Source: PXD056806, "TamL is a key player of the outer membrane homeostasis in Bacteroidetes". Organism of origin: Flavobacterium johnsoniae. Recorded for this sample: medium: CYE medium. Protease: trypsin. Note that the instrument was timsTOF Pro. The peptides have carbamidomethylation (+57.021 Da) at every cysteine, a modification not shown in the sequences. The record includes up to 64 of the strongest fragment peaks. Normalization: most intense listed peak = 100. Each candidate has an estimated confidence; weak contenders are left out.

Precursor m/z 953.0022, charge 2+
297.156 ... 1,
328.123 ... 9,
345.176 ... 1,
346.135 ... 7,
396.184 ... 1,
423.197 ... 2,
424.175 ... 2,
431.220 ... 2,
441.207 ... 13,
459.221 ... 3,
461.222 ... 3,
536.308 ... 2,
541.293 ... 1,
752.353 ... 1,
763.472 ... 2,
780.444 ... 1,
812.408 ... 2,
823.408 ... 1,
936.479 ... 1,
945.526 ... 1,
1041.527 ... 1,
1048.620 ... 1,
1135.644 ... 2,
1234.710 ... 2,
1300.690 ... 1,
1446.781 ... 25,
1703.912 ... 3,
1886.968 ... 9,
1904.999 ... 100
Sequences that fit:
* NSGSIPDVSGLDKVEFLK: 0.99
Monoisotopic mass: 1903.9891 Da
Mass error: +0.4 ppm
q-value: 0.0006
Species: Flavobacterium johnsoniae
Cleavage: one end was not made by the enzyme
Order not fixed by the main ion series: N1-S2, G3-S4, P6-D7, G10-D12, K13-V14, E15-F16, L17-K18
Marked peaks:
536.31  y4
763.47  y6 +KV
1048.62  y9 +GLD
1135.64  y10 +S
1234.71  y11 +V
1446.78  y13 +PD
780.44  y14++ +I
1703.91  y16 +GS
346.14  b4
459.22  b5 +I
823.41  b16++
328.12  b4-H2O
441.21  b5-H2O
752.35  b8-H2O
1905.00  p
345.18  int SGSI